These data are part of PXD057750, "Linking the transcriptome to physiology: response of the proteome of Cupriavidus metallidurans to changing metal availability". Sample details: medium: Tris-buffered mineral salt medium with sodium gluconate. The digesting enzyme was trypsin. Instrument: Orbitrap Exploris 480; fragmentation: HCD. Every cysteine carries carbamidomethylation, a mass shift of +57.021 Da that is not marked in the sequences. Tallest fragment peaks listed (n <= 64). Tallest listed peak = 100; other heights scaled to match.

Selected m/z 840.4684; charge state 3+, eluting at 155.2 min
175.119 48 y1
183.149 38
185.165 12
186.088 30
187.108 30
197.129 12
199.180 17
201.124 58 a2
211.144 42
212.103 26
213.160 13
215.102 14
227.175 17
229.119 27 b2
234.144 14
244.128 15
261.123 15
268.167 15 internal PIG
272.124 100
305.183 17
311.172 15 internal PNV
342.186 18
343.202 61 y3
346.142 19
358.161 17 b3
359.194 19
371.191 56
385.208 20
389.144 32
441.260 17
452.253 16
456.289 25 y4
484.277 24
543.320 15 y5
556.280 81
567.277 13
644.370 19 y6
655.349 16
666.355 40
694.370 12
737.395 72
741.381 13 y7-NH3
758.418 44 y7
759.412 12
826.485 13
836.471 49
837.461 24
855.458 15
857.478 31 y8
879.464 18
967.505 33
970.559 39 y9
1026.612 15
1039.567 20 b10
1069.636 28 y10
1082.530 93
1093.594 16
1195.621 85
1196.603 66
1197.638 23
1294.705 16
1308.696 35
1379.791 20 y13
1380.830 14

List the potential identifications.
DLEPIGMVALTPNVVLVNTSIPAR
Probability: 99%
Likely interfering peptide: GVDVILDMVAGSYLAR (2+, m/z 839.94): 272.124 -> b3 | 371.191 -> b4 | 484.277 -> b5 | 666.355 -> y6 | 737.395 -> y7 | 967.505 -> y9 | 1082.530 -> y10 | 1308.696 -> y12